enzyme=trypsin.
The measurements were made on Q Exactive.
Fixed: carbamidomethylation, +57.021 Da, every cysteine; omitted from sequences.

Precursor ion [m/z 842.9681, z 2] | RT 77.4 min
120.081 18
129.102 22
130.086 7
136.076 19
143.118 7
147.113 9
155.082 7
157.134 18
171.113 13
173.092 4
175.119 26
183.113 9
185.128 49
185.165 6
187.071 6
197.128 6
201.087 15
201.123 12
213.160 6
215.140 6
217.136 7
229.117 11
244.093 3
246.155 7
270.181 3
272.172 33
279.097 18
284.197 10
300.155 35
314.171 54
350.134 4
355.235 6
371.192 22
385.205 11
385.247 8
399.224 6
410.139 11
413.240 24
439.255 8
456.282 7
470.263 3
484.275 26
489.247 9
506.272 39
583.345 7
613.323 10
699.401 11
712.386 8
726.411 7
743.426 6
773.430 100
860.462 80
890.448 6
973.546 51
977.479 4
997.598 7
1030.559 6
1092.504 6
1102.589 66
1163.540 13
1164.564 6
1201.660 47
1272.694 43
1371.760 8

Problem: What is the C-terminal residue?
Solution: R = arginine.

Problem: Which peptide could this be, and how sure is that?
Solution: LAEVAVELSPGLPYAR (prob. 0.99)

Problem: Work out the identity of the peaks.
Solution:
imm. Y 136.08
internal VA-CO 143.12
internal PG 155.08
a2 157.13
internal VA 171.11
internal AE-CO 173.09
y1 175.12
internal LS-H2O 183.11
b2 185.13
internal AE 201.09
internal LS 201.12
internal EV 229.12
y2 246.16
internal VAV 270.18
internal AEV 300.16
b3 314.17
internal AEVA 371.19
a4 385.25
internal EVAV 399.22
b4 413.24
a5 456.28
b5 484.28
y4-NH3 489.25
y4 506.27
b6 583.35
b7 712.39
y7 773.43
y8 860.46
y9 973.55
y10 1102.59
y11 1201.66
y12 1272.69
y13 1371.76

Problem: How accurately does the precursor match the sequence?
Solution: From the calculated m/z, 842.9671, an error of +1.2 ppm follows.

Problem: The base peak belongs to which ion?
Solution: m/z 773.430 represents y7, namely the last 7 residues (PGLPYAR), charge 1+.

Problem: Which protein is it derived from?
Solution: Membrane protein (MXAN_4740, Q1D371), residues 210 to 225.